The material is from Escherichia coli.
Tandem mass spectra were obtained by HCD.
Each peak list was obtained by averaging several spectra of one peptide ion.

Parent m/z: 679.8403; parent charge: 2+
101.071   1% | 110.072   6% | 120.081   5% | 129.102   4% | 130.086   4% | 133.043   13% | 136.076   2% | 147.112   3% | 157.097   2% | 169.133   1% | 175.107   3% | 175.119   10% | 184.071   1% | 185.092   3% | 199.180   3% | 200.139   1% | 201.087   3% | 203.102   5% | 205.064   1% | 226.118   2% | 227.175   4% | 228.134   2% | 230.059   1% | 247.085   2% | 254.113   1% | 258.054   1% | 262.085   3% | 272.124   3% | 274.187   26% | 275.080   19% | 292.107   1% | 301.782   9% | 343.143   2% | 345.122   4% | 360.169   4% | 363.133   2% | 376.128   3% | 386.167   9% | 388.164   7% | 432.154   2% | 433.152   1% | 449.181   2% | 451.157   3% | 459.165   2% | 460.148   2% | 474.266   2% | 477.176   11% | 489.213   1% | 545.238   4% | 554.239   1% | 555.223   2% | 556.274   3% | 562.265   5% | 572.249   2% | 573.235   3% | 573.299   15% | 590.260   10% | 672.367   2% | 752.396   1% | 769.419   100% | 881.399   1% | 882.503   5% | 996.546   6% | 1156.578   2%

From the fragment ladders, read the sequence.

The precursor m/z of 679.8403 at charge 2+ translates to a neutral mass of 1357.666 Da.

y ions, from the C-terminus, starting at water plus a proton (19.018):
y1 175.119: +156.101 = R
y2 274.187: +99.068 = V
y? 573.299: +299.112 = a gap, not read here
y? 672.367: +99.068 = V
y? 769.419: +97.052 = P
y? 882.503: +113.084 = L/I
y? 996.546: +114.043 = N
y? 1156.578: +160.032 = a gap (could be C + G, in either order)
Whole peptide (MH+) minus the last y ion: 202.10 = a gap (could be A + M, or C + V, or T + T, in either order)

The b series goes from the N-terminus, and its starting value is a proton (1.007):
b2 203.102: +202.095 = a gap (could be A + M, or C + V, or T + T, in either order)
b? 363.133: +160.031 = a gap (could be C + G, in either order)
b? 477.176: +114.043 = N
b? 590.260: +113.084 = L/I

The steps fix [202.095 Da][160.031 Da]NLPV[299.112 Da]VR, where a mass stands for residues that they leave open. Any L could be I.

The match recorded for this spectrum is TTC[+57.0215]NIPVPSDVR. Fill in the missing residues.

202.095 = TT (calculated 202.095)
160.031 = C[+57.0215] (calculated 160.031)
299.112 = PSD (calculated 299.112)
Its calculated mass is 1357.666 Da, and the precursor gives 1357.666.

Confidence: very strong, 99%
Marked peaks: 175.119 (y1), 274.187 (y2), 573.299 (y5), 672.367 (y6), 769.419 (y7), 882.503 (y8), 996.546 (y9), 1156.578 (y10), 203.102 (b2), 363.133 (b3), 477.176 (b4), 590.260 (b5), 556.274 (y5-NH3), 752.396 (y7-NH3), 185.092 (b2-H2O), 345.122 (b3-H2O), 459.165 (b4-H2O), 460.148 (b4-NH3), 572.249 (b5-H2O), 573.235 (b5-NH3), 175.107 (a2), 449.181 (a4), 562.265 (a5), 200.139 (internal NI-CO), 228.134 (internal NI), 247.085 (internal C[+57.0215]N-CO), 262.085 (internal TC[+57.0215]), 275.080 (internal C[+57.0215]N), 376.128 (internal TC[+57.0215]N), 388.164 (internal C[+57.0215]NI), 489.213 (internal TC[+57.0215]NI), 133.043 (imm C(cam))